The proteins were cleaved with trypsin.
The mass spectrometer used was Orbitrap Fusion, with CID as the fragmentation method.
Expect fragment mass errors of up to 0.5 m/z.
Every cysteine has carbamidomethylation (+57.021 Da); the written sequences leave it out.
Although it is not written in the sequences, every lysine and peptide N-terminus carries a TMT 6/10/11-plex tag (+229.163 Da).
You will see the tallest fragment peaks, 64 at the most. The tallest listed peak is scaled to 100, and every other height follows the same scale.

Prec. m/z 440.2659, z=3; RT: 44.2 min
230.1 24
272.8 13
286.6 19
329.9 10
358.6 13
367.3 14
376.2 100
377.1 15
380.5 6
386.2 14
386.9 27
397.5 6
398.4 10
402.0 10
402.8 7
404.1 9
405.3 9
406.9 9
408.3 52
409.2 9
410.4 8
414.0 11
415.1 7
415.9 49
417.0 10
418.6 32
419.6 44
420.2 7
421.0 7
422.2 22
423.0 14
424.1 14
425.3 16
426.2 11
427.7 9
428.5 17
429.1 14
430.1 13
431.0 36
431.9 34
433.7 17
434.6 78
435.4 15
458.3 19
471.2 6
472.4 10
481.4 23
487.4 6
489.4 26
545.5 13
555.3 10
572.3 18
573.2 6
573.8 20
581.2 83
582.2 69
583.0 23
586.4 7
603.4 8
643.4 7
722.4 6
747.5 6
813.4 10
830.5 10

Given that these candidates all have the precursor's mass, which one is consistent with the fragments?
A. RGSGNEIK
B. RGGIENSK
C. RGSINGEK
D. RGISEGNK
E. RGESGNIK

Answer E: RGESGNIK. Ion types: b and y; matched: 6 for A, 5 for B, 4 for C, 6 for D and 12 for E.

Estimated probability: 99%
Peaks accounted for:
b3++: 286.6
y1: 376.2
y1 isotope: 377.1
b1: 386.2
b6++: 415.9
b2-H2O: 425.3
parent-H2O+++: 434.6
b7++ or y2-NH3: 472.4
y2: 489.4
b3-NH3: 555.3
b3: 572.3
b3 isotope: 573.2
y3-NH3: 586.4
y3: 603.4
y4-NH3: 643.4
y5: 747.5
b6: 830.5